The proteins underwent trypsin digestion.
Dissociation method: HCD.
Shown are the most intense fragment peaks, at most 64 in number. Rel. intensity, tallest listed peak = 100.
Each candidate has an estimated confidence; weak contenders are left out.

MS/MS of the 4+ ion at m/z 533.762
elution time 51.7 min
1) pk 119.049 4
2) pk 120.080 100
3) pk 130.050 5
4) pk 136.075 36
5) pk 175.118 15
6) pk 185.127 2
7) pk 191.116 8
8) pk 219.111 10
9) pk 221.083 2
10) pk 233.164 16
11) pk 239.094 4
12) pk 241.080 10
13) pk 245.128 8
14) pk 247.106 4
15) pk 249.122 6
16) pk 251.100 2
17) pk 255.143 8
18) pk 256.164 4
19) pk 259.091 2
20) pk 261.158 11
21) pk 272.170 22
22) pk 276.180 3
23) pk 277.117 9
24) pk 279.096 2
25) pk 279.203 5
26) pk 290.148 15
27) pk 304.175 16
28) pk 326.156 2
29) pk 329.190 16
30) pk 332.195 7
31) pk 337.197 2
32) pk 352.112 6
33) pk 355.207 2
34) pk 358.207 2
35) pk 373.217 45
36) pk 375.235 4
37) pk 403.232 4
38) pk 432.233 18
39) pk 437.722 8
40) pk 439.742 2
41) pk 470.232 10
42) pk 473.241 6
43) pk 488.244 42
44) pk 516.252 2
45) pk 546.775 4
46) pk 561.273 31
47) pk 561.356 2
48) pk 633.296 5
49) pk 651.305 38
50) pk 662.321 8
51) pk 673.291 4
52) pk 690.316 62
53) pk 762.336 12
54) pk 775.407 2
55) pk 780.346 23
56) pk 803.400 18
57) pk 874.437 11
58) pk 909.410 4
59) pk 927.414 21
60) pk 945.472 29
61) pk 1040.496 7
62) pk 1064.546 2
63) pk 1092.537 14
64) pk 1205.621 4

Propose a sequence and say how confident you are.
RFQEELAAFLFEYDTPR
Assignment confidence: 0.99

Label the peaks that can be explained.
mz,ion
175.118,y1 +R
272.170,y2 +P
373.217,y3 +T
488.244,y4 +D
651.305,y5 +Y
326.156,y5^2
780.346,y6 +E
927.414,y7 +F
1040.496,y8 +L
304.175,b2 +RF
432.233,b3 +Q
561.273,b4 +E
690.316,b5 +E
803.400,b6 +L
874.437,b7 +A
437.722,b7^2
945.472,b8 +A
473.241,b8^2
1092.537,b9 +F
546.775,b9^2
1205.621,b10 +L
255.143,y2-NH3
355.207,y3-H2O
470.232,y4-H2O
633.296,y5-H2O
762.336,y6-H2O
909.410,y7-H2O
673.291,b5-NH3
276.180,a2
662.321,a5
775.407,a6
1064.546,a9
185.127,internal LA
191.116,internal AF-CO
219.111,internal AF
233.164,internal FL-CO
241.080,internal EE-H2O
249.122,internal FE-CO
251.100,internal YD-CO
256.164,internal LAA
259.091,internal EE
261.158,internal FL
277.117,internal FE
279.096,internal YD
290.148,internal AAF
332.195,internal AFL
403.232,internal LAAF
120.080,F immonium
136.075,Y immonium

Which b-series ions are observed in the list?
b2, b3, b4, b5, b6, b7, b8, b9 and b10.

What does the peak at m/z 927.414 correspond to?
mz=927.414; ion=y7; description=the last 7 residues (FEYDTPR), charge 1+

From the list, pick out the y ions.
y1, y2, y3, y4, y5, y6, y7 and y8.

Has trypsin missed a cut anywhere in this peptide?
It contains 1, located after R1.